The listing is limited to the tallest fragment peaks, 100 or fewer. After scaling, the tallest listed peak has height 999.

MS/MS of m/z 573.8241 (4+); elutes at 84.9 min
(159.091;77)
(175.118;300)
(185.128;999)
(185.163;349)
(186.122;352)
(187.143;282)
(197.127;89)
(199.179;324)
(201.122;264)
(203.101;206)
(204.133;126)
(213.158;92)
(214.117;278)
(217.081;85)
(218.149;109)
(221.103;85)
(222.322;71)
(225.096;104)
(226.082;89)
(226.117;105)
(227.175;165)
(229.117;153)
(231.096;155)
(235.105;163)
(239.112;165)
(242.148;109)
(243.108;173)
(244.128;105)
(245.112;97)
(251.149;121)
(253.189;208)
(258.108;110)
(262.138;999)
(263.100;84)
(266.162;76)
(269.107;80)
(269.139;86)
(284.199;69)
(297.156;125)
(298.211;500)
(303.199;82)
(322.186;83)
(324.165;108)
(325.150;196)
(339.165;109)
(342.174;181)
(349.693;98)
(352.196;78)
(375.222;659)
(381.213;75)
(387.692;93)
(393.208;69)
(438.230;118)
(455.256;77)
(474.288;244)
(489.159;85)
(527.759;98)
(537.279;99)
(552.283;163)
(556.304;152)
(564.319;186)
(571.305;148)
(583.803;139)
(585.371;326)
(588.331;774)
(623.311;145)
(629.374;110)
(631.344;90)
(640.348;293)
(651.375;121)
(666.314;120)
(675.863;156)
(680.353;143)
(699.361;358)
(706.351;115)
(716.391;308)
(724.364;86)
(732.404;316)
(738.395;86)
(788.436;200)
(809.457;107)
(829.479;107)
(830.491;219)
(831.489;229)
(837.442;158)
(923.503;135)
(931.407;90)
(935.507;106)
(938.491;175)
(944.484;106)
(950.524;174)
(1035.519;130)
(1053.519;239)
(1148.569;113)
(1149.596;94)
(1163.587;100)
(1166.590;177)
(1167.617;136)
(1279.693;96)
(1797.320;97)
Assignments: {"y2": 262.138, "y3": 375.222, "y4": 474.288, "y5": 588.331, "y6": 716.391, "y7": 829.479, "b2": 185.128, "b3": 298.211, "b13++": 732.404, "y2-H2O": 244.128, "y2-NH3": 245.112, "y5-NH3": 571.305, "y6-NH3": 699.361, "y6-H2O++": 349.693, "b17-H2O++": 950.524, "internal QNV": 342.174, "internal IQNV": 455.256}
Candidate peptides:
  LAILDEHKLTITDIQNVIDK	probable, 90%
Mods: none; Molecular formula: C102H174N26O33; Matched intensity: 34%; Bond coverage: 8 of 19; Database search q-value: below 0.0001; Organism: Nitrospira moscoviensis; Residues whose order the peaks leave open: L1-A2, L4-D13, D19-K20

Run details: Biological source: Nitrospira moscoviensis. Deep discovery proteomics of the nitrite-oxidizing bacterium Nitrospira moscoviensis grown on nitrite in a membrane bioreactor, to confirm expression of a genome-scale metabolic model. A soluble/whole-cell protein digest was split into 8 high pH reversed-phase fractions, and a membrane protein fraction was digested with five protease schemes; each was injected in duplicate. Sample details: run type: fraction series; strain: M-1; genome: NZ_CP011801.1; material: cells; medium: NOB mineral salts medium with nitrite; setting: membrane bioreactor, steady state; extract: soluble protein fraction, high pH reversed-phase fractionated; fraction: high pH fraction 8. Peptides were produced with trypsin as the protease. The instrument used was Q Exactive.